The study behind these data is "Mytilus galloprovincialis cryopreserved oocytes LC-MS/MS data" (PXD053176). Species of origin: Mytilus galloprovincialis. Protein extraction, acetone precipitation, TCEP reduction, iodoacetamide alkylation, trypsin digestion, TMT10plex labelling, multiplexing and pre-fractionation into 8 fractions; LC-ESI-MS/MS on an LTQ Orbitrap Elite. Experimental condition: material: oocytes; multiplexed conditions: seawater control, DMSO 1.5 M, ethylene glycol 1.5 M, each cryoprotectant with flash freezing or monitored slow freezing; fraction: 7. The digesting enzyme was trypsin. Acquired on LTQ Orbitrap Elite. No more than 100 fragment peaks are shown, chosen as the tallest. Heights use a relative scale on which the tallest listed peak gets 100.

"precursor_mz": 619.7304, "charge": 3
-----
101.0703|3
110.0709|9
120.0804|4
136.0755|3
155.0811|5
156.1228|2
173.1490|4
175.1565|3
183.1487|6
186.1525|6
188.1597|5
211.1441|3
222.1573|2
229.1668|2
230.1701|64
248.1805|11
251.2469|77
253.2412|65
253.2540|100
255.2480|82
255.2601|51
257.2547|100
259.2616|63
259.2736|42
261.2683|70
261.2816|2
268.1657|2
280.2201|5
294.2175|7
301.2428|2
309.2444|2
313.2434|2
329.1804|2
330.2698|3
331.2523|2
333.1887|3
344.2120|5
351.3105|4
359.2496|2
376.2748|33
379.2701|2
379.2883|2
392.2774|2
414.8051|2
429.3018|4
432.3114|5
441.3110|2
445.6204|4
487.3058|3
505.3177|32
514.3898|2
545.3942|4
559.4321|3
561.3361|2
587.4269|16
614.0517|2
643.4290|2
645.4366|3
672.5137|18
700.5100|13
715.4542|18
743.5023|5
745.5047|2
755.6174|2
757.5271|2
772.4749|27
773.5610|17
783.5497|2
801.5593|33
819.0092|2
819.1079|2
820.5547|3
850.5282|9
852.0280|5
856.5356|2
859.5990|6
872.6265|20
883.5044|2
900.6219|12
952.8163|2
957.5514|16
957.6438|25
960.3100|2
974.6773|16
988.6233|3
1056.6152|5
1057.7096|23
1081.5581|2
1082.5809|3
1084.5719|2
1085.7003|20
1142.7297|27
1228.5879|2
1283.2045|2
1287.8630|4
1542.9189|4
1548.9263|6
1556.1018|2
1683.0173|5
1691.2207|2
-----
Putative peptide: [TMT6plex]-K[TMT6plex]ITVGQGPLEK[TMT6plex] [very high, 99%]
Modified residues: a TMT 6/10/11-plex tag on the N-terminus, a TMT 6/10/11-plex tag on K1 and a TMT 6/10/11-plex tag on K11 | Calculated monoisotopic mass: 1856.1704 Da | Explained intensity: 34% | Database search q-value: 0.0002 | From protein: C-1-tetrahydrofolate synthase, cytoplasmic (MGAL_10B025990, A0A8B6GBK5) | Position in protein: 541-551 | Taxon: Mytilus galloprovincialis | Measured neutral mass: 1856.169 Da
Peak annotations: {"whole tag": 230.1701, "y_1": 376.2748, "b_3": 801.5593, "y_2": 505.3177, "y_5": 772.4749, "b_7": 1142.7297, "b_5": 957.6438, "a_6": 1057.7096, "b_6": 1085.7003, "a_4": 872.6265, "y_4": 715.4542, "a_2": 672.5137, "a_3": 773.5610, "y_7": 957.5514, "b_1": 587.4269, "b_2": 700.5100, "b_4": 900.6219, "b_1^2": 294.2175, "y_8": 1056.6152, "a_1": 559.4321, "y_2-H2O": 487.3058, "imm Q": 101.0703, "internal GPL": 268.1657, "b_3-H2O^2": 392.2774, "b_3-H2O": 783.5497, "y_6-NH3": 883.5044, "y_1-NH3": 359.2496, "parent-NH3^3": 614.0517}